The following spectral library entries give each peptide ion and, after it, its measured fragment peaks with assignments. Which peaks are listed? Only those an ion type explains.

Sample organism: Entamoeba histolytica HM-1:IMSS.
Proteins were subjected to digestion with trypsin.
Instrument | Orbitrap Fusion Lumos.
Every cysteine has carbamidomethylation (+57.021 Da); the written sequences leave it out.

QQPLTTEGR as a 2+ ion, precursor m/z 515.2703
175.119 = 87 = y1
183.149 = 107 = int(PL-28)
211.144 = 61 = int(PL)
229.130 = 28 = a2
232.140 = 113 = y2
239.114 = 188 = b2-18
240.098 = 177 = b2-17
257.125 = 74 = b2
337.151 = 56 = b3-17
378.207 = 41 = y7-18(2+)
387.212 = 146 = y7(2+)
462.231 = 81 = y4
506.265 = 164 = p-18(2+)
563.278 = 238 = y5
676.361 = 90 = y6
773.414 = 999 = y7
Estimated confidence: 99%

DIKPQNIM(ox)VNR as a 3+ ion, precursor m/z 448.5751
175.119 = 405 = y1
201.123 = 999 = a2
229.119 = 111 = b2
272.135 = 101 = y2-17
289.162 = 155 = y2
340.161 = 132 = int(PQN)
388.230 = 420 = y3
468.256 = 84 = int(KPQN)
471.266 = 474 = y4-64
526.303 = 174 = y9-64(2+)
535.265 = 444 = y4
549.790 = 82 = y9-17(2+)
558.302 = 174 = y9(2+)
582.326 = 85 = b5
584.351 = 96 = y5-64
696.362 = 124 = b6
698.392 = 88 = y6-64
Estimated confidence: 99%

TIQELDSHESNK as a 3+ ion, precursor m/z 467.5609
147.113 = 165 = y1
187.144 = 999 = a2
215.139 = 128 = b2
225.099 = 41 = int(SH)
230.114 = 48 = y4-18(2+)
240.097 = 29 = int(QE-18)
244.130 = 25 = y2-17
258.108 = 43 = int(QE)
261.156 = 60 = y2
307.648 = 26 = y5(2+)
348.188 = 61 = y3
351.165 = 75 = y6(2+)
408.678 = 50 = y7(2+)
441.172 = 27 = int(SHES)
459.221 = 24 = y4-18
465.221 = 30 = y8(2+)
477.230 = 75 = y4
520.736 = 86 = y9-18(2+)
584.763 = 151 = y10-18(2+)
585.260 = 199 = y10-17(2+)
614.290 = 31 = y5
701.323 = 71 = y6
816.347 = 112 = y7
929.432 = 110 = y8
1058.467 = 37 = y9
Estimated confidence: 99%

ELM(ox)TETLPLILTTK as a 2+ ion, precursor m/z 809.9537
203.103 = 211 = int(TT)
211.144 = 135 = int(LP)
215.139 = 353 = a2
221.096 = 68 = int(M(ox)T-28)
225.124 = 79 = b2-18
231.081 = 106 = int(M(ox)T-18)
231.098 = 303 = int(TE)
243.134 = 217 = b2
248.161 = 136 = y2
249.091 = 162 = int(M(ox)T)
324.228 = 202 = int(LPL)
326.172 = 92 = b3-64
349.209 = 290 = y3
372.159 = 580 = b3-18
390.171 = 147 = b3
437.313 = 152 = int(LPLI)
462.293 = 290 = y4
473.206 = 187 = b4-18
538.359 = 104 = int(PLILT)
575.377 = 144 = y5
785.513 = 999 = y7
898.598 = 253 = y8
999.646 = 624 = y9
1110.675 = 73 = y10-18
1128.688 = 300 = y10
1211.729 = 78 = y11-18
1229.735 = 486 = y11
Estimated confidence: 99%

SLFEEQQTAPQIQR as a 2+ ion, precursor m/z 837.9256
173.128 = 206 = a2
175.119 = 114 = y1
201.124 = 185 = b2
226.119 = 30 = int(PQ)
231.098 = 30 = int(EE-28)
240.098 = 62 = int(EQ-18)
241.082 = 46 = int(EE-18)
249.124 = 81 = int(FE-28)
257.126 = 24 = int(QQ)
258.108 = 32 = int(EQ)
259.092 = 38 = int(EE)
277.118 = 222 = int(FE)
303.177 = 134 = y2
348.192 = 103 = b3
406.161 = 100 = int(FEE)
416.262 = 58 = y3
449.240 = 25 = a4
459.225 = 28 = b4-18
477.236 = 61 = b4
526.285 = 32 = y9-18(2+)
534.218 = 39 = int(FEEQ)
544.321 = 31 = y4
588.268 = 35 = b5-18
606.279 = 55 = b5
624.347 = 69 = y5-17
641.373 = 999 = y5
712.409 = 395 = y6
734.333 = 35 = b6
813.457 = 521 = y7
924.499 = 52 = y8-17
941.515 = 396 = y8
1052.546 = 93 = y9-17
1069.573 = 310 = y9
1180.600 = 41 = y10-18
1181.594 = 55 = y10-17
1198.618 = 277 = y10
1310.642 = 39 = y11-17
1327.657 = 167 = y11
1474.734 = 75 = y12
Estimated confidence: 99%

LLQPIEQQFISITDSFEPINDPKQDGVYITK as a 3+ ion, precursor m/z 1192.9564
248.161 = 223 = y2
339.203 = 69 = int(LQP)
340.186 = 157 = int(PIE)
355.234 = 252 = b3
361.245 = 74 = y3
368.156 = 67 = int(EQQ-18)
386.168 = 49 = int(EQQ)
440.214 = 156 = int(PIND)
468.246 = 180 = int(QPIE)
524.308 = 188 = y4
574.819 = 208 = y10(2+)
596.303 = 187 = int(PIEQQ)
625.330 = 66 = int(PKQDGV)
680.397 = 192 = y6
689.355 = 54 = y12(2+)
743.373 = 190 = int(PIEQQF)
794.422 = 360 = y14(2+)
822.471 = 51 = b7
923.484 = 88 = y8
950.525 = 50 = b8
967.489 = 48 = y17-17(2+)
975.991 = 52 = y17(2+)
976.497 = 89 = y17(2+) 13C
1084.034 = 103 = y19(2+)
1097.605 = 59 = b9
1140.574 = 62 = y20(2+)
1148.630 = 999 = y10
1184.091 = 146 = y21(2+)
1184.593 = 243 = y21(2+) 13C
1240.633 = 116 = y22(2+)
1263.663 = 115 = y11
1314.164 = 76 = y23(2+)
1377.703 = 109 = y12
1378.698 = 162 = y12 13C
1433.714 = 69 = y25-17(2+)
1570.817 = 67 = y14-17
1587.839 = 501 = y14
1611.817 = 129 = y28(2+)
1716.879 = 78 = y15
1950.979 = 106 = y17
2066.002 = 48 = y18
2167.051 = 88 = y19
2367.174 = 65 = y21
Estimated confidence: 99%